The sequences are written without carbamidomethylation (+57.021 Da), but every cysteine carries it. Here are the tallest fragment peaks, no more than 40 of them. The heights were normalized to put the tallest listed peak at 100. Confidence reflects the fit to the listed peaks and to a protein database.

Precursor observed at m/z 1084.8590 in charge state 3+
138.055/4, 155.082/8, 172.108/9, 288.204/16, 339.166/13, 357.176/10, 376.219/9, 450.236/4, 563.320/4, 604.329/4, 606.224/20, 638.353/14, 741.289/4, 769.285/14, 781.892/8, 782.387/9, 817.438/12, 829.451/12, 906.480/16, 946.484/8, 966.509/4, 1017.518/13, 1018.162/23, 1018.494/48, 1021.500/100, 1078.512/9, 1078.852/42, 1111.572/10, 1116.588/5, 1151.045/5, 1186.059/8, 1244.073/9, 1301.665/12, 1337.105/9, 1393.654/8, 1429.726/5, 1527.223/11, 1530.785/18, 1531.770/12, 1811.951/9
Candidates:
#1 QAPGLLWDASHQQEQ[+0.9840]PTSSSHHGGAGAVEIR: 25%
#2 QAPGLLWDASHQQ[+0.9840]EQPTSSSHHGGAGAVEIR: 25%
#3 QAPGLLWDASHQ[+0.9840]QEQPTSSSHHGGAGAVEIR: 20%
#4 QAPGLLWDASHQQEQPTSSSHHGGAGAVEIR at M+1: 20%
Precursor neutral mass: 3251.555 Da
Interpreted peaks (best match):
155.082,PG internal
172.108,a2+
288.204,y2+
357.176,GAVE internal
450.236,b5-NH3+
563.320,b6-NH3+
781.892,y16++
782.387,y16++ M+1
829.451,y9+
966.509,y10+
1018.494,y29+++
1021.500,b10-H2O+
1078.852,precursor-H2O+++
1151.045,y22++
1244.073,y24++
1337.105,y25++
1393.654,y26++
1527.223,y29++

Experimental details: Organism of origin: Homo sapiens. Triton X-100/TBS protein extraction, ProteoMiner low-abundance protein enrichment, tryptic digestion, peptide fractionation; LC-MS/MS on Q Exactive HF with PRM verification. Recorded for this sample: material: bladder tissue; method: LC-MS/MS, Q Exactive HF. Protease: trypsin. Acquired with HCD fragmentation.